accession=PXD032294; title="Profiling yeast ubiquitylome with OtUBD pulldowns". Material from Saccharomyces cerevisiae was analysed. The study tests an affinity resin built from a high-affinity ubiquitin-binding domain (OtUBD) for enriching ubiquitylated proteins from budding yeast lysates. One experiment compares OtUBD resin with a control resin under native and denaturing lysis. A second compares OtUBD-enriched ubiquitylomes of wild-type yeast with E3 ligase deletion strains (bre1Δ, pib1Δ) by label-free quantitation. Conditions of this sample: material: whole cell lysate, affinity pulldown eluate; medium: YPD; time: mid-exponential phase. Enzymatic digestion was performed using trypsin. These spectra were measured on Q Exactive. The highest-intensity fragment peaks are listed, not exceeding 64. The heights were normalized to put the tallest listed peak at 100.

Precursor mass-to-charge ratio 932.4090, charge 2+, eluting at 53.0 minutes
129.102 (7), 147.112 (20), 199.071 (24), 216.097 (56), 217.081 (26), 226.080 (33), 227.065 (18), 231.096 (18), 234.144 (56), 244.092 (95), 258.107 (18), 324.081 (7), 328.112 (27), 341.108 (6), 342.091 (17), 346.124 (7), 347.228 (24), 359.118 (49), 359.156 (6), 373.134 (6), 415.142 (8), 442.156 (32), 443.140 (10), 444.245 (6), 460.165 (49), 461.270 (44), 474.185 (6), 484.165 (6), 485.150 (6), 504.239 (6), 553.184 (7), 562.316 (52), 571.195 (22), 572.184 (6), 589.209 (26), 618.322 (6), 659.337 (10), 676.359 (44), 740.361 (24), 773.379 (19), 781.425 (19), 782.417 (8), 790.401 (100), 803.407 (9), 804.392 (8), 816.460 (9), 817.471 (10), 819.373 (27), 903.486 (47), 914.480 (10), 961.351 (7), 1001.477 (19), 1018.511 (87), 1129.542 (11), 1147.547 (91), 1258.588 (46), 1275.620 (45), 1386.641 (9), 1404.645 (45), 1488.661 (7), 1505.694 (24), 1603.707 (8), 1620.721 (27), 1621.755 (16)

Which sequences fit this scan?
NEDTEQEDINNTNLSK
Estimated probability: 90%
Close rivals: none in contention

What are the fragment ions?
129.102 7 y1-H2O
147.112 20 y1
199.071 24 DT-H2O internal
216.097 56 a2
217.081 26 DT internal
226.080 33 b2-H2O
227.065 18 b2-NH3
231.096 18 TE internal
234.144 56 y2
244.092 95 b2
258.107 18 EQ internal
324.081 7 ?
328.112 27 EDT-H2O internal
341.108 6 b3-H2O
342.091 17 b3-NH3
346.124 7 EDT internal
347.228 24 y3
359.118 49 b3
359.156 6 TEQ internal
373.134 6 QED internal
415.142 8 ?
442.156 32 b4-H2O
443.140 10 b4-NH3
444.245 6 y4-NH3
460.165 49 b4
461.270 44 y4
474.185 6 ?
484.165 6 ?
485.150 6 ?
504.239 6 ?
553.184 7 ?
562.316 52 y5
571.195 22 b5-H2O
572.184 6 b5-NH3
589.209 26 b5
618.322 6 ?
659.337 10 y6-NH3
676.359 44 y6
740.361 24 ?
773.379 19 y7-NH3
781.425 19 ?
782.417 8 ?
790.401 100 y7
803.407 9 ?
804.392 8 ?
816.460 9 ?
817.471 10 ?
819.373 27 ?
903.486 47 y8
914.480 10 ?
961.351 7 ?
1001.477 19 y9-NH3
1018.511 87 y9
1129.542 11 y10-H2O
1147.547 91 y10
1258.588 46 y11-NH3
1275.620 45 y11
1386.641 9 y12-H2O
1404.645 45 y12
1488.661 7 y13-NH3
1505.694 24 y13
1603.707 8 y14-NH3
1620.721 27 y14
1621.755 16 ?

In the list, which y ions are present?
y1, y2, y3, y4, y5, y6, y7, y8, y9, y10, y11, y12, y13 and y14.